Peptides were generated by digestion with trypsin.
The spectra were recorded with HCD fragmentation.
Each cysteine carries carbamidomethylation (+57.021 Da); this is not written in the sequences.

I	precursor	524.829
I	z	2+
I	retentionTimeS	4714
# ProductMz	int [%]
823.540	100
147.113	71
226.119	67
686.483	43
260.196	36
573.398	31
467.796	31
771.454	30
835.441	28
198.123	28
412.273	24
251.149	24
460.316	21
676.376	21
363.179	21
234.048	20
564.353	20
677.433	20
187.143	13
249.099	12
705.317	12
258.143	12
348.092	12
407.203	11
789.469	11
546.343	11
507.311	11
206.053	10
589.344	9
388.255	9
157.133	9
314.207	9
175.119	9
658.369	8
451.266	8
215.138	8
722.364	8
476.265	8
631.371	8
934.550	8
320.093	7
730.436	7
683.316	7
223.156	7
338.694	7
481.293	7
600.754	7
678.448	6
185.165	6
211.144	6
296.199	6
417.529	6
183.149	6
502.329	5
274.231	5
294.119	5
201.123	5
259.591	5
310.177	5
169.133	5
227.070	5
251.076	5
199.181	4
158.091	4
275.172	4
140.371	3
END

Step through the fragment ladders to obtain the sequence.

The precursor has m/z 524.829 and charge 2+, which gives a neutral mass of 1047.643 Da.

The y ladder begins at 19.018 (water plus a proton) and is read from the C-terminus:
y1 147.113: +128.095 = K
y2 260.196: +113.083 = L/I
y4 460.316: +200.120 = possibly L/I + S, or T + V
y5 573.398: +113.082 = L/I
y6 686.483: +113.085 = L/I
y7 823.540: +137.057 = H
Spacing between the final y ion and MH+: 225.11 = possibly P + Q

Start at 1.007 (a proton) and follow the b series from the N-terminus:
b2 226.119: +225.112 = possibly P + Q
b3 363.179: +137.060 = H
b4 476.265: +113.086 = L/I
b5 589.344: +113.079 = L/I
b6 676.376: +87.032 = S
b7 789.469: +113.093 = L/I
From the end of the b ladder to the whole peptide (MH+, less water): 241.17 = possibly K + L/I

From these steps alone: [225.112 Da]HLLSLLK. L stands for leucine or isoleucine, which have the same mass.

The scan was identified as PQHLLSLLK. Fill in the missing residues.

The gap of 225.112 is PQ, calculated 225.111.
Peptide mass: 1047.644 Da (calculated).

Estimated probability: 0.99
Peak annotations: 147.113 is y1, 260.196 is y2, 460.316 is y4, 573.398 is y5, 686.483 is y6, 823.540 is y7, 412.273 is y7²⁺, 226.119 is b2, 363.179 is b3, 476.265 is b4, 589.344 is b5, 676.376 is b6, 338.694 is b6²⁺, 789.469 is b7, 467.796 is y8-NH3²⁺, 658.369 is b6-H2O, 771.454 is b7-H2O, 198.123 is a2, 201.123 is int LS, 223.156 is int HL-CO, 251.149 is int HL, 296.199 is int LLS-H2O, 314.207 is int LLS, 451.266 is int HLLS